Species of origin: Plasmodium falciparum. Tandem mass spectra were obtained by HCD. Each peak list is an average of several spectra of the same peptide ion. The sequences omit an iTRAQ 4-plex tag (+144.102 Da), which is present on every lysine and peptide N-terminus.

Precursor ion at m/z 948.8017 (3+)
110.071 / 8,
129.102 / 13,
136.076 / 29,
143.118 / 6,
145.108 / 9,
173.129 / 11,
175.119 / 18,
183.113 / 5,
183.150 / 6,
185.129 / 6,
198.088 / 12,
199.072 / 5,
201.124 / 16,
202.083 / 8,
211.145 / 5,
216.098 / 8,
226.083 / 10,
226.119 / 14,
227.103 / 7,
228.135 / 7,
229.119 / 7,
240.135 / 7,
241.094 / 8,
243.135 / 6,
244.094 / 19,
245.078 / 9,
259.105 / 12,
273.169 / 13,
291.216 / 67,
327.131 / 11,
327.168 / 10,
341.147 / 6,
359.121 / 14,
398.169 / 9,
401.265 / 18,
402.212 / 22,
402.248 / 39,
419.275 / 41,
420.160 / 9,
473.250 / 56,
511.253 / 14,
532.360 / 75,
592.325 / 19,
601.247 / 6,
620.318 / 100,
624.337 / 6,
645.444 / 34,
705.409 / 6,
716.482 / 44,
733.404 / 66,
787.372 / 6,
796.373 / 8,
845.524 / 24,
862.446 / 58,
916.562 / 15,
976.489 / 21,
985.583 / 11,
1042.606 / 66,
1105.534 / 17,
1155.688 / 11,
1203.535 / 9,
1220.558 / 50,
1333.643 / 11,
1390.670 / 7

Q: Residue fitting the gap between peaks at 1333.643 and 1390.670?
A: A gap of 57.027 fits glycine (G), residue mass 57.021.

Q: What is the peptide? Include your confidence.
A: QEAFLENEDLGNSLGS(ph)AEALLQK
Confidence: 0.99

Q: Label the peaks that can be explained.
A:
620.318 b4
532.360 y3
291.216 y1
1042.606 y9-H3PO4
733.404 b5
862.446 b6
473.250 b3
1220.558 b9
716.482 y5
419.275 y2
402.248 y2-NH3
645.444 y4
845.524 y6
402.212 b2
976.489 b7
244.094 int(EN)
592.325 a4
401.265 y2-H2O
1105.534 b8
201.124 int(SL)
916.562 y7
359.121 int(NED)
273.169 b1
259.105 int(GNS)
985.583 y8-H3PO4
1155.688 y10-H3PO4
1333.643 b10
173.129 int(SL-CO)
226.083 int(EN-H2O)
1203.535 b9-NH3
245.078 int(ED)
145.108 intact tag
241.094 int(GNS-H2O)
202.083 int(NS)
216.098 int(EN-CO)
229.119 int(DL)
1390.670 b11
705.409 a5
243.135 int(LE)
185.129 int(AL)
183.113 int(SL-H2O)

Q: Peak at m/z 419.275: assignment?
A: Ion: y2. m/z: 419.275. Corresponds to the last 2 residues (QK), charge 1+.

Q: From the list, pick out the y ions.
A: y1, y2, y3, y4, y5, y6 and y7.